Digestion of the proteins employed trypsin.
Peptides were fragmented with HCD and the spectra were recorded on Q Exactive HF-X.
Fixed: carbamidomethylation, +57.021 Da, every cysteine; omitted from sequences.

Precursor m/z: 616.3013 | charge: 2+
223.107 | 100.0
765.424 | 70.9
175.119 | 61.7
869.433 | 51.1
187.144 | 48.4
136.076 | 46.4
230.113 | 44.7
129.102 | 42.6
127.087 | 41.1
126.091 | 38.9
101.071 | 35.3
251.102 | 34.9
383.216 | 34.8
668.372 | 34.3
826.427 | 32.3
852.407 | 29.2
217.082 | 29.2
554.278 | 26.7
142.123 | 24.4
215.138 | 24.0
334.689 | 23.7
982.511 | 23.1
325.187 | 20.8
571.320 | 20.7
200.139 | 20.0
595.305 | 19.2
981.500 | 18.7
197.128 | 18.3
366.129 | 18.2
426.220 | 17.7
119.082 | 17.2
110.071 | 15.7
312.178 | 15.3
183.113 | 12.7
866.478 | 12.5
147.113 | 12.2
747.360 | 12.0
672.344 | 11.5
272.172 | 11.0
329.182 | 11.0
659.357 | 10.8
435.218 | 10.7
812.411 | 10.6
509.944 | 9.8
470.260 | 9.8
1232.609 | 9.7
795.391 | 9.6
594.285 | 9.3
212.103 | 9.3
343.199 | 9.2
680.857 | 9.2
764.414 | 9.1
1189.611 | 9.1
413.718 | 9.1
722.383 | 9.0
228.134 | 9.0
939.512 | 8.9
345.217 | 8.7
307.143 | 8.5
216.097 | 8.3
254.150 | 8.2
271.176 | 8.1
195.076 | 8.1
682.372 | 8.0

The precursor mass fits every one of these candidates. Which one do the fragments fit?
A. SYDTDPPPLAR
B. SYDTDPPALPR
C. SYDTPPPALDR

C

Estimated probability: 0.99
Peak assignments: Y immonium = 136.076, y1 = 175.119, a2 = 223.107, b2 = 251.102, y6^2 = 334.689, b3 = 366.129, y7^2 = 383.216, y5 = 571.320, y6 = 668.372, y7 = 765.424, y8 = 866.478, y9 = 981.500, y9 isotope = 982.511